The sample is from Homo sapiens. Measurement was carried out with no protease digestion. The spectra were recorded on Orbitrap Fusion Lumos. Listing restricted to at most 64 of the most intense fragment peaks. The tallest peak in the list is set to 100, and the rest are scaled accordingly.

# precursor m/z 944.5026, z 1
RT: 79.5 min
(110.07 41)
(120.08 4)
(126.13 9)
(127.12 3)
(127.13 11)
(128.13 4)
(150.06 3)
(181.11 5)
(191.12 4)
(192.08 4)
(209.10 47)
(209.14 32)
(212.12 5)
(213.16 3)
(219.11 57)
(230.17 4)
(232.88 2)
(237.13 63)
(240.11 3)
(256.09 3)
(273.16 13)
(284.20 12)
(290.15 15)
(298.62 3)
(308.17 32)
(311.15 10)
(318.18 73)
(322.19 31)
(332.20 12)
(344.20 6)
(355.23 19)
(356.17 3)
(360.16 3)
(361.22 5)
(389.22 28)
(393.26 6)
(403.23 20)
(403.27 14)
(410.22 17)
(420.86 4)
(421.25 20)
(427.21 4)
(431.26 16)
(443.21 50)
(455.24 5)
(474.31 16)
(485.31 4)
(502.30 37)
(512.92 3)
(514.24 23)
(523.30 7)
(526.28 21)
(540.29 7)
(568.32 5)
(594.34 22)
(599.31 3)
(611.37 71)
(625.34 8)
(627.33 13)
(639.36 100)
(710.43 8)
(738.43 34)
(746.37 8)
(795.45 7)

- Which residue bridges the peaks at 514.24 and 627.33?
  Between the peaks lies a gap of 113.09, matching leucine or isoleucine (L/I), for which the residue mass is 113.08.

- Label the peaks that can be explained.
  y1 at 150.06; y4 at 443.21; y5 at 514.24; y6 at 627.33; b2 at 219.11; b3 at 318.18; b4 at 431.26; b5 at 502.30; b6 at 639.36; b7 at 738.43; b8 at 795.45; a2 at 191.12; a4 at 403.27; a5 at 474.31; a6 at 611.37; a7 at 710.43; int(AH-28) at 181.11; int(AH) at 209.10; int(HV-28) at 209.14; int(VI) at 213.16; int(HV) at 237.13; int(AVI) at 284.20; int(AHV) at 308.17; int(IAH) at 322.19; int(AVIA) at 355.23; int(VIAH) at 421.25; immonium H at 110.07; immonium F at 120.08

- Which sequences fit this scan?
  FAVIAHVGM
Chance of being right: 99%
Other contenders: none

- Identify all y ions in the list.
  y1, y4, y5 and y6.

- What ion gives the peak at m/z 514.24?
  m/z 514.24 is assigned as y5, that is, the last 5 residues (AHVGM), charge 1+.

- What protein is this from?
  Ubl carboxyl-terminal hydrolase 18 (USP18, Q9UMW8), residues 305 to 313.